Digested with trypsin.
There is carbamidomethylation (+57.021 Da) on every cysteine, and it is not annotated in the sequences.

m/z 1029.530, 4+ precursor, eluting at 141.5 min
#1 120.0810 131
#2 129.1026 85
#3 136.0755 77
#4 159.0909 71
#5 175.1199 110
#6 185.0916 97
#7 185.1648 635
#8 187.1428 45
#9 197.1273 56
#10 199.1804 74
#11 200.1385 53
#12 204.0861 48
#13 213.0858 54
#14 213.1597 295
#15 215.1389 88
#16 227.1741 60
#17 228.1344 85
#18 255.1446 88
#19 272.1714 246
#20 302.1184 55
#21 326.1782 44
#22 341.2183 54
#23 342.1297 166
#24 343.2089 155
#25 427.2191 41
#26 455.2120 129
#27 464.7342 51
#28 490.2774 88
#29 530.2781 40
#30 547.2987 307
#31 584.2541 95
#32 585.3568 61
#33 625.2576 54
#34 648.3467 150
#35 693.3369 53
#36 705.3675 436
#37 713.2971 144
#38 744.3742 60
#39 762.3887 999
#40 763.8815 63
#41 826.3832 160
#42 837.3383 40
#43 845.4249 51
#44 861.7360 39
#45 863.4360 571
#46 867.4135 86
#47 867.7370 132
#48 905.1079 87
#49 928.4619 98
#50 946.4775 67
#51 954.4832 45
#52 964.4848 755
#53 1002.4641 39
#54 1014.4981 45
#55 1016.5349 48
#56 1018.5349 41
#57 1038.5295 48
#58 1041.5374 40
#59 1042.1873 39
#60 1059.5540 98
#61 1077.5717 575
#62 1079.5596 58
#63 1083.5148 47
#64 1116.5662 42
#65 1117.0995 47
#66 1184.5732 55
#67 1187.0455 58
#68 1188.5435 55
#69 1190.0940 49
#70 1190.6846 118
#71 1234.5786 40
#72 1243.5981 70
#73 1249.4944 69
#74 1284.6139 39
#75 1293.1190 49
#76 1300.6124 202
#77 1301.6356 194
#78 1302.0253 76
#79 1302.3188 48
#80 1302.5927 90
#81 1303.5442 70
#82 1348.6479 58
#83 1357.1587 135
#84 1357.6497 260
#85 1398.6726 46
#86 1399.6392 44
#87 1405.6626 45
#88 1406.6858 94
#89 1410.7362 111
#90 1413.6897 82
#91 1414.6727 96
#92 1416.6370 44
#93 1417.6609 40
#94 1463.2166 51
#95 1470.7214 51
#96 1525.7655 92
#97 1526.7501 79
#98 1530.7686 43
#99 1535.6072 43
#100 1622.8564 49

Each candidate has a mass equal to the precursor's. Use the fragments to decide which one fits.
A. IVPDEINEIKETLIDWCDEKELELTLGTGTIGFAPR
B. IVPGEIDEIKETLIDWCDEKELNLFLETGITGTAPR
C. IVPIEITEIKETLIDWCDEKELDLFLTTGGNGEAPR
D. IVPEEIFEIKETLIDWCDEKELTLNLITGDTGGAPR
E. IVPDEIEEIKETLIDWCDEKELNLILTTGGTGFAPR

E, which is IVPDEIEEIKETLIDWCDEKELNLILTTGGTGFAPR. The counts of b and y ions that match are 9 for A, 6 for B, 7 for C, 5 for D and 17 for E.

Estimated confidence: confident, 99%
Annotation: F immonium at 120.0810 | W immonium at 159.0909 | y1+ at 175.1199 | int. PD-CO at 185.0916 | a2+ at 185.1648 | int. TL-CO at 187.1428 | int. VP at 197.1273 | int. LI-CO at 199.1804 | int. LN-CO at 200.1385 | int. PD at 213.0858 | b2+ at 213.1597 | int. TL at 215.1389 | int. LI at 227.1741 | int. LN at 228.1344 | y2-NH3+ at 255.1446 | y2+ at 272.1714 | y3-NH3+ at 326.1782 | int. LNL at 341.2183 | int. PDE at 342.1297 | y3+ at 343.2089 | int. PDEI at 455.2120 | y4+ at 490.2774 | y5+ at 547.2987 | int. PDEIE at 584.2541 | y6+ at 648.3467 | y7+ at 705.3675 | int. PDEIEE at 713.2971 | y8-H2O+ at 744.3742 | y8+ at 762.3887 | y9-H2O+ at 845.4249 | y9+ at 863.4360 | y10-H2O+ at 946.4775 | y10+ at 964.4848 | y19++ at 1016.5349 | b9+ at 1038.5295 | y11-H2O+ at 1059.5540 | y11+ at 1077.5717 | b21-NH3++ at 1284.6139 | b21++ at 1293.1190 | b23++ at 1406.6858 | b24++ at 1463.2166 | y27-NH3++ at 1530.7686